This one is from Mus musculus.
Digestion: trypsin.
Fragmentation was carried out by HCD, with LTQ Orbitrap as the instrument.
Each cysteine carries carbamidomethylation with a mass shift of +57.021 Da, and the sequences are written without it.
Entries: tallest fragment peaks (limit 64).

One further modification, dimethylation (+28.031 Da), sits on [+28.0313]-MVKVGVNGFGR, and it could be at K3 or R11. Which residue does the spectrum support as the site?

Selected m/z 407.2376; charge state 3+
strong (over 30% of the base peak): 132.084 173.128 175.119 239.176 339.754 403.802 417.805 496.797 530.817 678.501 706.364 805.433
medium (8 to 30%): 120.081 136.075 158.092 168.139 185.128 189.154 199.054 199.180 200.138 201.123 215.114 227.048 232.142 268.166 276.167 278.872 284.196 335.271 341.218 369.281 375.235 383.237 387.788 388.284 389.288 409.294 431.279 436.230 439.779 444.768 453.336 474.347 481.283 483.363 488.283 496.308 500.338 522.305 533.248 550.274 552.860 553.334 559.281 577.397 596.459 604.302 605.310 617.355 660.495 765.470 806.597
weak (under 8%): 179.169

Fits K3, not R11: y1 at 175.119, y7 at 706.364 and y8 at 805.433. Assigned site K3: [+28.0313]-MVK[+28.0313]VGVNGFGR.

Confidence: highly likely, 90%
Peak labels: 175.119 [y1], 232.142 [y2], 436.230 [y4], 550.274 [y5], 706.364 [y7], 805.433 [y8], 481.283 [y9(2+)], 530.817 [y10(2+)], 158.092 [y1-17], 215.114 [y2-17], 533.248 [y5-17], 522.305 [y10-17(2+)], 132.084 [a1], 120.081 [immonium F]